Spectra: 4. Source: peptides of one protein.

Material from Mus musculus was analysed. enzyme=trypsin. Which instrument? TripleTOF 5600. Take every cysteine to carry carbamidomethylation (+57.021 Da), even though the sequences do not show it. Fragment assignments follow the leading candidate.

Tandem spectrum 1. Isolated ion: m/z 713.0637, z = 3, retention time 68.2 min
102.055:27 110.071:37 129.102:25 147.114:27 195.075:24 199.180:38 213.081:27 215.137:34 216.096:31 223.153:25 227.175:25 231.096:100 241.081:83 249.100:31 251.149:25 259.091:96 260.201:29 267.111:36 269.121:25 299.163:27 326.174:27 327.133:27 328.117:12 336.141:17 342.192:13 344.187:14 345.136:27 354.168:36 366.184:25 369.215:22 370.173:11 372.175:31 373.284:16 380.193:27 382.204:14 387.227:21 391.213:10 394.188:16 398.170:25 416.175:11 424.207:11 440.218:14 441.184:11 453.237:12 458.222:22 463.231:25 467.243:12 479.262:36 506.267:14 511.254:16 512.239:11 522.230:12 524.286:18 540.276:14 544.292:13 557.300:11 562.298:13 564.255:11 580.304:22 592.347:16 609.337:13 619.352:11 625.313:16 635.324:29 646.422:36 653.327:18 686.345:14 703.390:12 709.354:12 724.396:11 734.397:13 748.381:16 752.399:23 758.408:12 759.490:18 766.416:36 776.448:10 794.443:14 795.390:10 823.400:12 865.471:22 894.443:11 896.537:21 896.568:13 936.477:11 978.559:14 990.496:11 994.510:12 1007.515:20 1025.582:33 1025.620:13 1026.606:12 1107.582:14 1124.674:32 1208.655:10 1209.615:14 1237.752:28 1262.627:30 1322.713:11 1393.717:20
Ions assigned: a1 102.055, imm(H) 110.071, y1-H2O 129.102, y1 147.114, a2 231.096, b2-H2O 241.081, b2 259.091, y2 260.201, a3 344.187, b3-H2O 354.168, b3 372.175, y3 373.284, int(EHI) 380.193, int(ITTA) 387.227, b4-H2O 467.243, int(LVEH) 479.262, y6 646.422, b6-NH3 653.327, y7 759.490, y8 896.568, y9 1025.582, y10 1124.674, y11 1237.752
Match: EELLANTELVEHITTALIK
Estimated probability: 99%
Lower-ranked matches: -

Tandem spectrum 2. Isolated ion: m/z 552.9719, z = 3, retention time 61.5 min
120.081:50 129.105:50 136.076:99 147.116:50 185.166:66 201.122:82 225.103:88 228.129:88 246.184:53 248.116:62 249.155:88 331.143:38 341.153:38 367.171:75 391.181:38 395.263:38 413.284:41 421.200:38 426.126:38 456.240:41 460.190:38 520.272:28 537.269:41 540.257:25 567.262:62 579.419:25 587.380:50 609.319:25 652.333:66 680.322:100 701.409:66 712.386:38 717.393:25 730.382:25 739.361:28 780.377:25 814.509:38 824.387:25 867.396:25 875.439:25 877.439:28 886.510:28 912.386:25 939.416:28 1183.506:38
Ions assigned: y1-H2O 129.105, imm(Y) 136.076, y1 147.116, b2 225.103, y2 246.184, b4 367.171, b6 567.262, y5 587.380, y6 701.409, y7 814.509
Match: HSAAAELYLNLDLVK
Estimated probability: 99%
Lower-ranked matches: -

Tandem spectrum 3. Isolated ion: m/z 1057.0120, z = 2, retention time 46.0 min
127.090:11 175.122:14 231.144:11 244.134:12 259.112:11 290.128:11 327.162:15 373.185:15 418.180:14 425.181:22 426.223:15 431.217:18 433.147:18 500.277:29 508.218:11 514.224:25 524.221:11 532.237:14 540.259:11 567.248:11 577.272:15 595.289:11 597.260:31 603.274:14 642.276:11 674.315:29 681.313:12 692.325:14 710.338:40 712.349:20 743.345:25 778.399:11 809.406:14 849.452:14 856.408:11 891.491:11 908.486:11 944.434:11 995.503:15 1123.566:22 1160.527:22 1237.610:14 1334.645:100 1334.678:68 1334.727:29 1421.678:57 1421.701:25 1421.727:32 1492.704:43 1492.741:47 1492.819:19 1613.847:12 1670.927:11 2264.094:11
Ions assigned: y1 175.122, b2-H2O 259.112, b5-H2O 532.237, y5 597.260, b6-H2O 603.274, b7-H2O 674.315, b7 692.325, y6 710.338, y7 809.406, y8 908.486, y9 995.503, y10 1123.566, y12 1237.610, y13 1334.678, y14 1421.701, y15 1492.741
Match: EFTTAAASPGGQSVVLGSYDR
Estimated probability: 99%
Lower-ranked matches: -

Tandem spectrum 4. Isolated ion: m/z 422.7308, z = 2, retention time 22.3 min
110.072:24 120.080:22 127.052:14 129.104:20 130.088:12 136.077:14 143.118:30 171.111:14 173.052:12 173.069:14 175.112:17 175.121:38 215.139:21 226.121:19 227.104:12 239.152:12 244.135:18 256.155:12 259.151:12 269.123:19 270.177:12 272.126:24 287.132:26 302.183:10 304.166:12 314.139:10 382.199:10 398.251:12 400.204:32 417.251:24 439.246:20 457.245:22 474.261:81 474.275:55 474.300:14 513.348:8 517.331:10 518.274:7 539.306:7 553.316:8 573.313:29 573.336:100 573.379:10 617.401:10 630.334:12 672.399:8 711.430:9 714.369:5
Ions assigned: y1 175.121, a3 244.135, b3 272.126, y2-NH3 287.132, y2 304.166, y3 417.251, y4-NH3 457.245, y4 474.261, y5 573.336, y6 672.399
Match: GDVVGLER
Estimated probability: 99%
Lower-ranked matches: -

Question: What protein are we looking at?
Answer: Intraflagellar transport protein 172 homolog (Ift172, Q6VH22).